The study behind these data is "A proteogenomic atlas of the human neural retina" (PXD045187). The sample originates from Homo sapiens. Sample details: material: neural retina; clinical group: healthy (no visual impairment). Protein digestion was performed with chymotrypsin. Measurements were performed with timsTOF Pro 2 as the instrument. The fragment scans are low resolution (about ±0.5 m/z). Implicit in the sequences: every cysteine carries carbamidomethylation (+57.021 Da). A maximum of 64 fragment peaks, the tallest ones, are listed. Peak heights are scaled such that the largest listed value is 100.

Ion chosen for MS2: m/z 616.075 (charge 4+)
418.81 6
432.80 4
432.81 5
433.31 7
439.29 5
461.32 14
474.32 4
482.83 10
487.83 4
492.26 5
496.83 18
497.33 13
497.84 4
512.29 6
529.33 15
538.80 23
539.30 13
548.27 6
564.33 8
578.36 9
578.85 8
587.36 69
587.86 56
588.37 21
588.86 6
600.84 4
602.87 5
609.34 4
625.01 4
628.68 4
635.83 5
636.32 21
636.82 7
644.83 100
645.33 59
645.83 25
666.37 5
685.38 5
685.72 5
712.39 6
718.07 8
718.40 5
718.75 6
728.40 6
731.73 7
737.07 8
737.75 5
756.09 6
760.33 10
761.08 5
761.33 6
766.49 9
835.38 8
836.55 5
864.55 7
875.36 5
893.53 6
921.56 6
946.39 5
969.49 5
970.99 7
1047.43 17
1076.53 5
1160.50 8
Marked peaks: y16^2 at 893.53, b5 at 529.33, b14^2 at 835.38, b5-17 at 512.29, b9^2 or y10^2 at 538.80, y11^2 or b10^2 at 587.36, y12^2 or b11^2 at 644.83
Best candidate: KLTADFREDPDPRKVNLGVGAY
Est. probability: 0.98
Modified residues: none
Molecular formula: C109H173N31O34
Calculated mass: 2460.2761 Da
Explained intensity: 30%
Backbone bonds with an ion: 3 of 21
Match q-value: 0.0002
Species: Homo sapiens
Order not fixed by the main ion series: K1-D5, R7-K14, V15-Y22